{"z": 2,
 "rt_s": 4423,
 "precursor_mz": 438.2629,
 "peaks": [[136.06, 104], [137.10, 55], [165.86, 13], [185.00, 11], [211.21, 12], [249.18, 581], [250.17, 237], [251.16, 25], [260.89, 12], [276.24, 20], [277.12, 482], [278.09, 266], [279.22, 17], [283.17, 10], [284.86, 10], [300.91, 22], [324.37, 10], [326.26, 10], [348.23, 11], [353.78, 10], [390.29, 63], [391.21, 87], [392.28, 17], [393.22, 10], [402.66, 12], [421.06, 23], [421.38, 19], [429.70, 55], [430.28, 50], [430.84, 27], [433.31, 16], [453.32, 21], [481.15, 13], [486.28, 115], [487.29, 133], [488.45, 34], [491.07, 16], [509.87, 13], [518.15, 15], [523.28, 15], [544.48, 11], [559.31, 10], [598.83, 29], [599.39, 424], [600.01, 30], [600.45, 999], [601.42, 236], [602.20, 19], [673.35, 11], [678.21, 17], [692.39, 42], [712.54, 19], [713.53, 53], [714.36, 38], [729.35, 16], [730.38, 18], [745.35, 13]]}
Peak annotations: 276.24 y2; 486.28 y4; 599.39 y5; 277.12 b2; 390.29 b3; 487.29 b4; 600.45 b5; 249.18 a2; 488.45 b4 13C; 601.42 b5 13C
First choice: YLLPIEK - high
Molecular formula: C43H70N8O11; Theoretical neutral mass: 874.5164 Da; Matched intensity: 66%; Cleavages seen: 4 of 6; Protein: Phospholipid scramblase (AB1Y20_003080, A0AB34JD23); Stretches of unproven order: Y1-L2, E6-K7

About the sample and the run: The sample was obtained from Prymnesium parvum. Experimental condition: strain: 12B1; material: lyophilized cell pellet; extract: tryptic peptides (urea/SDS lysate). Protease for the digest: trypsin. Spectra were recorded on Orbitrap Fusion using CID fragmentation. MS2 resolution: low (0.5 m/z tolerance).